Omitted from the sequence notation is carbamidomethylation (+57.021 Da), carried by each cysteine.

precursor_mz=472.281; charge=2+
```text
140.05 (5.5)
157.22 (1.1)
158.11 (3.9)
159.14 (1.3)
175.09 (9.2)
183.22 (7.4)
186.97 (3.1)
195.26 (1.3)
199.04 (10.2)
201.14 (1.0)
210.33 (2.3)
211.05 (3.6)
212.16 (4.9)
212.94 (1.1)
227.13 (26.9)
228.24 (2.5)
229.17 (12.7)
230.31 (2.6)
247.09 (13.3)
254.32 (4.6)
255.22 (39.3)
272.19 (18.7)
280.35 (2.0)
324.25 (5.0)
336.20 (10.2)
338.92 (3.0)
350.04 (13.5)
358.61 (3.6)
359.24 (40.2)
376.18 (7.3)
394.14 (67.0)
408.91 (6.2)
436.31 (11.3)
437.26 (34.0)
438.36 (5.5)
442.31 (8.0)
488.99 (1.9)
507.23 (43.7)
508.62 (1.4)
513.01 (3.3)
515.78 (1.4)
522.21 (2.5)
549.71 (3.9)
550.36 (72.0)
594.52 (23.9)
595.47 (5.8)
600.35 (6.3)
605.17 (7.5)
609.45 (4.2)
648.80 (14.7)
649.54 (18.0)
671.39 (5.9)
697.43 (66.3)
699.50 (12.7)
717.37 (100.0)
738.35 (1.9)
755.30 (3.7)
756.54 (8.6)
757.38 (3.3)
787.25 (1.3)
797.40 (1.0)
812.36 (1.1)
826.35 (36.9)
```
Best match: IIPIIM(ox)EV (toss-up, 50%) / ILPIIM(ox)EV (toss-up, 50%)
Precursor neutral mass: 942.547 Da
Fragment assignments under the best match:
  247.09 y_2 +EV
  394.14 y_3 +M(ox)
  507.23 y_4 +I
  717.37 y_6 +PI
  227.13 b_2 +II
  324.25 b_3 +P
  437.26 b_4 +I
  550.36 b_5 +I
  697.43 b_6 +M(ox)
  826.35 b_7 +E
  229.17 y_2-18
  376.18 y_3-18
  199.04 a_2
  438.36 b_4 13C

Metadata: The sample was prepared from Bacillus subtilis subsp. subtilis str. 168. Conditions of this sample: strain: 168; material: cells; medium: LB; extract: anti-FLAG affinity pull-down, in-gel tryptic digest. enzyme=trypsin. Acquired on Q Exactive Plus. Fragment m/z values are accurate only to about 0.5.